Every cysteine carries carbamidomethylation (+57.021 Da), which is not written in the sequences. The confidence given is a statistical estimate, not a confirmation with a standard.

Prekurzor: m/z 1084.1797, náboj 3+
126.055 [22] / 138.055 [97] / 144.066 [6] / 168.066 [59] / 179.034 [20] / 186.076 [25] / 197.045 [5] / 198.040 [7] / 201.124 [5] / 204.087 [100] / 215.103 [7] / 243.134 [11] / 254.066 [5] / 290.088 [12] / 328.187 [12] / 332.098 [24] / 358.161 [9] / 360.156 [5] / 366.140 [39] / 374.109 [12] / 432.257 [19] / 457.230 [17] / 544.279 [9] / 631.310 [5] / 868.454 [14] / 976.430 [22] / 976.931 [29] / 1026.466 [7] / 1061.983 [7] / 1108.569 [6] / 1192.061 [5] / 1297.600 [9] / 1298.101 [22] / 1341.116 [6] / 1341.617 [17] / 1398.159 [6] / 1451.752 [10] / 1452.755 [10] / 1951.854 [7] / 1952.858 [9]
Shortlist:
1) VDLEISPDFLAVPVGGHENSHCICGN(deam)ERK, 85%
2) VDLEISPDFLAVPVGGHEN(deam)SHCICGNERK, 5%
Modified residues: deamidation on N26; Molecular formula: C138H216N40O47S2; Calculated mass: 3249.5183 Da; Mass error: -0.3 ppm; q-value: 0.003; From protein: Pregnancy zone protein (Pzp, Q61838); Protein positions: 838-866; Observed mass: 3249.517 Da; Stretches of unproven order: V1-D2, P7-V12, P13-N26, E27-K29
Assigned peaks under the best match:
126.055 [22] <unassigned> / 138.055 [97] <unassigned> / 144.066 [6] <unassigned> / 168.066 [59] <unassigned> / 179.034 [20] <unassigned> / 186.076 [25] <unassigned> / 197.045 [5] <unassigned> / 198.040 [7] <unassigned> / 201.124 [5] <unassigned> / 204.087 [100] <unassigned> / 215.103 [7] <b2> / 243.134 [11] <unassigned> / 254.066 [5] <unassigned> / 290.088 [12] <unassigned> / 328.187 [12] <b3> / 332.098 [24] <unassigned> / 358.161 [9] <unassigned> / 360.156 [5] <unassigned> / 366.140 [39] <unassigned> / 374.109 [12] <unassigned> / 432.257 [19] <y3> / 457.230 [17] <b4> / 544.279 [9] <unassigned> / 631.310 [5] <unassigned> / 868.454 [14] <unassigned> / 976.430 [22] <y17++> / 976.931 [29] <y17++ isotope> / 1026.466 [7] <unassigned> / 1061.983 [7] <unassigned> / 1108.569 [6] <unassigned> / 1192.061 [5] <unassigned> / 1297.600 [9] <y23++> / 1298.101 [22] <y23++ isotope> / 1341.116 [6] <y24++> / 1341.617 [17] <y24++ isotope> / 1398.159 [6] <unassigned> / 1451.752 [10] <unassigned> / 1452.755 [10] <unassigned> / 1951.854 [7] <y17> / 1952.858 [9] <y17 isotope>

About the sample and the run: This sample is of Mus musculus origin. Recorded for this sample: material: blood plasma. Digested with trypsin. MS2 fragmentation method: HCD.